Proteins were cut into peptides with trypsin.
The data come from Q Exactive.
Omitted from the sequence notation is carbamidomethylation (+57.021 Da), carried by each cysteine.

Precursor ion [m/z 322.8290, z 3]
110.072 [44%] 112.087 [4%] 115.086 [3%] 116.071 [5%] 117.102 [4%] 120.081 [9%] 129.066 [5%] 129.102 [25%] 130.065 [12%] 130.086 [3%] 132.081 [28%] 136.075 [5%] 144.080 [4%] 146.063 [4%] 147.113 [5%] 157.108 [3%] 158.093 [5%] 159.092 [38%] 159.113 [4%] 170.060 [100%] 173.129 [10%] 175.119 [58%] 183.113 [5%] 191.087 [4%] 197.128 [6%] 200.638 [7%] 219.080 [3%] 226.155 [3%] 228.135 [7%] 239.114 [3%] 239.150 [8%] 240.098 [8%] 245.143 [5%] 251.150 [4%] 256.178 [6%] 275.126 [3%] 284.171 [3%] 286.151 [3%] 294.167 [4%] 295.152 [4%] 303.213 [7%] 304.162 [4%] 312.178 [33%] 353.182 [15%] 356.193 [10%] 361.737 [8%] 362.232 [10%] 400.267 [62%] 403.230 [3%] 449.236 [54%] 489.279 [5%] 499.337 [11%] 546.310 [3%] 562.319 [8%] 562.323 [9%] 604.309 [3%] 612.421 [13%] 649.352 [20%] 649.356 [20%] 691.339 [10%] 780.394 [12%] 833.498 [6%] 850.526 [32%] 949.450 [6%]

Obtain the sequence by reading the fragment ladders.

The neutral mass is 965.465 Da for the 3+ precursor at m/z 322.8290.

The y ions, taken from the C-terminus, build up from water plus a proton (19.018):
y1 175.119: +156.101 = R
y2 312.178: +137.059 = H
y3 449.236: +137.058 = H
y4 562.319: +113.083 = L/I
y5 649.352: +87.033 = S
y6 780.394: +131.042 = M
What is left from the last y ion to MH+: 186.08 = W

This spectrum was matched to WMSLHHR, which has a computed mass of 965.465 Da. The ladders do not distinguish L from I.

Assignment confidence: 99%
Fragment ions: 110.07 Imm-H; 112.09 Imm-R-NH3; 157.11 y1-H2O; 158.09 y1-NH3; 159.09 Imm-W; 175.12 y1; 294.17 y2-H2O; 295.15 y2-NH3; 312.18 y2; 449.24 y3; 562.32 y4; 649.35 y5; 780.39 y6